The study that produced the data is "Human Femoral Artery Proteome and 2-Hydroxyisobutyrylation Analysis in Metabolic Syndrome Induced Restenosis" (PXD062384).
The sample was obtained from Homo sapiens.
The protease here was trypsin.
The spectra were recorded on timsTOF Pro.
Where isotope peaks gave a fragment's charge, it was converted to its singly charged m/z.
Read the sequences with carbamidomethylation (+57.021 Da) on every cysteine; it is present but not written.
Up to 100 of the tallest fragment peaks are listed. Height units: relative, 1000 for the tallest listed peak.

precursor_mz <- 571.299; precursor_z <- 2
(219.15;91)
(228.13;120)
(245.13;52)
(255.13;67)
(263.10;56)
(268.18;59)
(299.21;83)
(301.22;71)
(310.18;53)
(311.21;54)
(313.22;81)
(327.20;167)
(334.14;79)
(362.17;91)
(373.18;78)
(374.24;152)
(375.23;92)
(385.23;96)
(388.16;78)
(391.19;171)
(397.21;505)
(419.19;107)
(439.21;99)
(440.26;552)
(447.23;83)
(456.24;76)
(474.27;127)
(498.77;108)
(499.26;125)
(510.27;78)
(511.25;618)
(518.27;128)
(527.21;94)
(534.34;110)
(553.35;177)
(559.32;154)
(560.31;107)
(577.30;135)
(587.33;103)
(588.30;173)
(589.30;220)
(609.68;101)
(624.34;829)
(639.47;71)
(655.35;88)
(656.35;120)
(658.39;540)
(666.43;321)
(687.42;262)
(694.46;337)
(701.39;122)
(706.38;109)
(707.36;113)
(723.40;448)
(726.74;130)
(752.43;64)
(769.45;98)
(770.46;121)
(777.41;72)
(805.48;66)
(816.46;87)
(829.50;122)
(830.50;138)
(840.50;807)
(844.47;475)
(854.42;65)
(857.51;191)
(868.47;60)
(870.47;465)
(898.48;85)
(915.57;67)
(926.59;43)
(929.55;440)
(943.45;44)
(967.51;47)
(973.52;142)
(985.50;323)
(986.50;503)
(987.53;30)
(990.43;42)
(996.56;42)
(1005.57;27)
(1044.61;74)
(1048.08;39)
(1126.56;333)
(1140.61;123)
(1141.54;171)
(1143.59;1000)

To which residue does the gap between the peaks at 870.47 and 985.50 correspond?
Subtraction gives 115.03, which matches the residue mass of aspartate (D) (115.03).

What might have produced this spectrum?
GVDFVLNYSK
Confidence: 0.99

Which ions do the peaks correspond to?
624.34 y5, 511.25 y4, 397.21 y3, 870.47 y7, 723.40 y6, 985.50 y8, 518.27 b5, 706.38 y6-NH3, 419.19 b4, 362.17 internal VDF

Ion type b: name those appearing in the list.
b4 and b5.

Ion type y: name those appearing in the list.
y3, y4, y5, y6, y7 and y8.

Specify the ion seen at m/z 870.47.
The signal at m/z 870.47 corresponds to y7, namely the last 7 residues (FVLNYSK), charge 1+.